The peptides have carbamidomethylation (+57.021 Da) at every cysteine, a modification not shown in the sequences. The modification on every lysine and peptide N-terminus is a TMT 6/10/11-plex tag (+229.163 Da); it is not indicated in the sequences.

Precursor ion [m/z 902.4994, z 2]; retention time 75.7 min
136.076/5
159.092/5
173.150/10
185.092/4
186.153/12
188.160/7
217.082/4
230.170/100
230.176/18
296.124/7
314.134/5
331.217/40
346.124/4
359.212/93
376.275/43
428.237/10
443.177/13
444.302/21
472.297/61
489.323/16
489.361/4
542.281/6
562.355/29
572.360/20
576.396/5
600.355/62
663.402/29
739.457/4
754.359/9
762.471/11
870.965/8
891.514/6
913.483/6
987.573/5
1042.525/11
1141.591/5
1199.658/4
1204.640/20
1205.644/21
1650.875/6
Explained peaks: 376.275 = y1 +K; 562.355 = y2 +W; 663.402 = y3 +T; 762.471 = y4 +V; 891.514 = y5 +E; 1204.640 = y8 +PSE; 359.212 = b1 +E; 472.297 = b2 +L; 600.355 = b3 +Q; 913.483 = b6 +PSE; 1042.525 = b7 +E; 1141.591 = b8 +V; 331.217 = a1; 444.302 = a2; 572.360 = a3; 185.092 = PS internal; 217.082 = SE internal; 296.124 = PSE-H2O internal; 314.134 = PSE internal; 346.124 = SEE internal; 443.177 = PSEE internal; 159.092 = immonium W; 230.170 = whole tag; 1205.644 = y8 isotope
Ranked matches:
  ELQPSEEVTWK	99%
Error: +1.2 ppm
Matched intensity: 83%
Bonds covered: 8 of 10
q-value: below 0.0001
Protein: NADH dehydrogenase [ubiquinone] 1 beta subcomplex subunit 1 (NDUFB1, O75438)
Location: 48-58
Organism: Homo sapiens
Precursor neutral mass: 1802.984 Da
Residues whose order the peaks leave open: P4-E6

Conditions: The biological source of the sample is Homo sapiens. Sample details: run type: fraction series; material: cells; fraction: 3. The digesting enzyme was trypsin. Fragmentation was carried out by HCD, with Q Exactive HF as the instrument.